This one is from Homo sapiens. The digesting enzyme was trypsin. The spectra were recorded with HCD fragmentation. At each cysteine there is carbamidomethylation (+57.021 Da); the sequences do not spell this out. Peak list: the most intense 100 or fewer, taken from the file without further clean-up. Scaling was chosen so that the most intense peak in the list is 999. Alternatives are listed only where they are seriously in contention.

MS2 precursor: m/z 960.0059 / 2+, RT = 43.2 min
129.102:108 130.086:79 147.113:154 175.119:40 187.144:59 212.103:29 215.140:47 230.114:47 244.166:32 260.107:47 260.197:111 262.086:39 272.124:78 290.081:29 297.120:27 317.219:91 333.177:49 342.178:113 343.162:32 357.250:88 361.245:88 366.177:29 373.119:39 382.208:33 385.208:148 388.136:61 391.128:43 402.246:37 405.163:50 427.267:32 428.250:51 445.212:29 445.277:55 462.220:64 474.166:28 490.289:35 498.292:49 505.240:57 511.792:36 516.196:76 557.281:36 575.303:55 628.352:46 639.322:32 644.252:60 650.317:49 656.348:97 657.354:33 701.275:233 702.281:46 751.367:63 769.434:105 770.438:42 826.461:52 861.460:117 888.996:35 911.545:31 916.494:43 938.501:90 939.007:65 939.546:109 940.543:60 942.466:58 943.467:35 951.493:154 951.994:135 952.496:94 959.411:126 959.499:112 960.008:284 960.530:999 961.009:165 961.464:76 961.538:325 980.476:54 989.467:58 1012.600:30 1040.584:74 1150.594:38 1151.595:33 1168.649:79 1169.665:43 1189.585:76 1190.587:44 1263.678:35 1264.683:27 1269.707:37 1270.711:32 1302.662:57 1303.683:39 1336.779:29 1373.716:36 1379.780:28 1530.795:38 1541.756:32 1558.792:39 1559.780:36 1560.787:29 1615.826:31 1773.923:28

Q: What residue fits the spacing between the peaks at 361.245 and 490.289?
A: The spacing comes out at 129.044. That corresponds to glutamate (E), residue mass 129.043.

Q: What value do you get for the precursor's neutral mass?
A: A neutral mass of 1917.997 Da follows from (m/z − 1.00728) × 2.

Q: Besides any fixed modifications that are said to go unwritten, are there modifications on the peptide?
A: Reportable modification: yes; carbamylation on the N-terminus.

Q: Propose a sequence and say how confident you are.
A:
#1 (+43.01)-RQTQVLGLTQTCETLK: 99%

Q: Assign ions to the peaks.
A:
y1 147.113
y2 260.197
y3 361.245
y4 490.289
y5 650.317
y6 751.367
y8 980.476
y10 1150.594
y11 1263.678
b4 557.281
b5 656.348
b6 769.434
b7 826.461
b8 939.546
b9 1040.584
b10 1168.649
b11 1269.707
b13 1558.792
y1-H2O 129.102
y1-NH3 130.086
b5-NH3 639.322
b9-H2O²⁺ 511.792
b13-NH3 1541.756
a5 628.352
a8 911.545
a9 1012.600
parent-NH3²⁺ 951.493
parent²⁺ 960.008
internal TCE-H2O 373.119
internal TCE 391.128
b5 iso1 657.354
b6 iso1 770.438
b8 iso1 940.543
parent-NH3²⁺ iso1 951.994
parent-NH3²⁺ iso2 952.496
y10 iso1 1151.595
y11 iso1 1264.683
b11 iso1 1270.711

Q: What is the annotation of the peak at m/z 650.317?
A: That's y5 at m/z 650.317, in other words the last 5 residues (CETLK), charge 1+.

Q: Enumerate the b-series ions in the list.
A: b4, b5, b6, b7, b8, b9, b10, b11 and b13.